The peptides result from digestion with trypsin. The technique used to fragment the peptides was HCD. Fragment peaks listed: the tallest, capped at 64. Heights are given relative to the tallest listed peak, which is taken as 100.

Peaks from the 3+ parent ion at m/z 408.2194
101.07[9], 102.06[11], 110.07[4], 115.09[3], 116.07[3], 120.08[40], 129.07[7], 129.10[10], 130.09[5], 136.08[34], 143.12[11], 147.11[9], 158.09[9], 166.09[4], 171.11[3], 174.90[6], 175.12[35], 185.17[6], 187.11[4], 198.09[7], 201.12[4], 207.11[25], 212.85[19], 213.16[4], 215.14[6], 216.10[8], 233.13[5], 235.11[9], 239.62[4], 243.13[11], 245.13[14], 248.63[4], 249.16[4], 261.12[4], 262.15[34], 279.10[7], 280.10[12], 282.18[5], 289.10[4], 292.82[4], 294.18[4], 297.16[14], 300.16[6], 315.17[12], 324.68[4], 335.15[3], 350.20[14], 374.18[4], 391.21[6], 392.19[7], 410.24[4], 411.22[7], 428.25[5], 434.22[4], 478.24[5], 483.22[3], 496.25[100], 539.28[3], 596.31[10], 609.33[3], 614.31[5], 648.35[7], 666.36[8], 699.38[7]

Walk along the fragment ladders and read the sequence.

For precursor m/z 408.2194 and charge 3+: neutral mass 1221.636 Da.

y ions: C-terminus first, starting mass water plus a proton (19.018):
y1 175.12: +156.10 = R
y2 262.15: +87.03 = S
y4 496.25: +234.10 = a gap that fits A + Y, or F + S, or H + P (order open)
y5 609.33: +113.08 = L/I
y6 666.36: +57.03 = G
Gap from the last y ion to MH+: 556.28 = a gap (residues unknown)

b series read N-terminus first; origin at a proton (1.007):
b2 216.10: +215.09 = a gap that fits N + T, or Q + S (order open)
b3 315.17: +99.07 = V
b4 428.25: +113.08 = L/I
b ion 614.31: +186.06 = a gap that fits W, or A + D, or E + G (order open)

Across the two ladders, b 428.25 to the complement of y 666.36: 129.04 = E

Partial sequence: {215.09}VLEGL{234.10}SR. Leu and Ile weigh the same, so both are written L.

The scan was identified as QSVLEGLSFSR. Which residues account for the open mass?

- QS: calculated 215.091, observed 215.09
- SF: calculated 234.100, observed 234.10
Calculated mass 1221.635 Da; observed 1221.636 Da.

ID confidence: firm, 99%
Annotation:
  496.25 y4
  120.08 imm F
  175.12 y1
  262.15 y2
  207.11 SF-CO internal
  245.13 y2-NH3
  297.16 b3-H2O
  315.17 b3
  143.12 GL-CO internal
  243.13 LE internal
  102.06 imm E
  596.31 b6-H2O
  158.09 y1-NH3
  235.11 SF internal
  101.07 a1
  666.36 y6
  216.10 b2
  198.09 b2-H2O
  648.35 y6-H2O
  392.19 y3-NH3
  411.22 b4-NH3
  300.16 LEG internal
  185.17 VL-CO internal
  215.14 LE-CO internal
  391.21 y3-H2O
  428.25 b4
  478.24 y4-H2O
  614.31 b6
  239.62 y4-H2O(2+)
  248.63 y4(2+)
  201.12 LS internal
  410.24 b4-H2O
  187.11 SV internal
  213.16 VL internal
  324.68 y6-H2O(2+)
  171.11 GL internal
  609.33 y5
  539.28 b5-H2O